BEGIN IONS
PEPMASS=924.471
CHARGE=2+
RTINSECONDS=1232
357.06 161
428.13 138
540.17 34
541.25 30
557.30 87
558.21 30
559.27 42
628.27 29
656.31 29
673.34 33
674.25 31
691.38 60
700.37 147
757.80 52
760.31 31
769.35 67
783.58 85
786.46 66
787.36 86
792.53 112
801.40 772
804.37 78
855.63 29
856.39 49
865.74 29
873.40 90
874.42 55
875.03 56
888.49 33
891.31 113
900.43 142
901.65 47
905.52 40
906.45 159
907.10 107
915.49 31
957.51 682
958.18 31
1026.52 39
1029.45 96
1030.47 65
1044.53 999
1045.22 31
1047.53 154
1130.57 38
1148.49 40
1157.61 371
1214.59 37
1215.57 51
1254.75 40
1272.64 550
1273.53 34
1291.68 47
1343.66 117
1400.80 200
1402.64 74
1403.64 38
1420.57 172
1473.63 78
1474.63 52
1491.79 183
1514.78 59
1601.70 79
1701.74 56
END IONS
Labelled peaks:
357.06: y3
428.13: y4
557.30: y5
559.27: b6-17
673.34: b7-18
691.38: b7
700.37: y6
757.80: y15(2+)
786.46: b8-18
787.36: b8-17
792.53: y16-18(2+)
801.40: y7
804.37: b8
873.40: b9-18
875.03: y17(2+)
891.31: b9
900.43: y8
915.49: p-18(2+)
957.51: y9
1026.52: y10-18
1029.45: b11-18
1044.53: y10
1047.53: b11
1130.57: b12-18
1148.49: b12
1157.61: y11
1254.75: y12-18
1272.64: y12
1291.68: b13
1343.66: y13
1400.80: y14
1402.64: b14-18
1420.57: b14
1473.63: b15-18
1491.79: b15
1514.78: y15
1601.70: y16
1701.74: b17
Ranking:
* VFSNGADLSGVTE[Methyl]EAPLK: 90%
Molecular formula: C81H130N20O29
Calculated mass: 1846.9313 Da
Explained intensity: 83%
Protein match: Alpha-1-antitrypsin (SERPINA1, P01009)

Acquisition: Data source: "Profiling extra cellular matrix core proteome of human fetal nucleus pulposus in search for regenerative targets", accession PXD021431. This sample is of Homo sapiens origin. Sample details: material: nucleus pulposus tissue; extract: total protein (RIPA and 2% SDS), SDS-PAGE pre-fractionated. Proteolysis was carried out with trypsin. Acquired on LTQ Orbitrap Velos with CID. Fragments were measured at unit resolution, so match them within 0.5 m/z.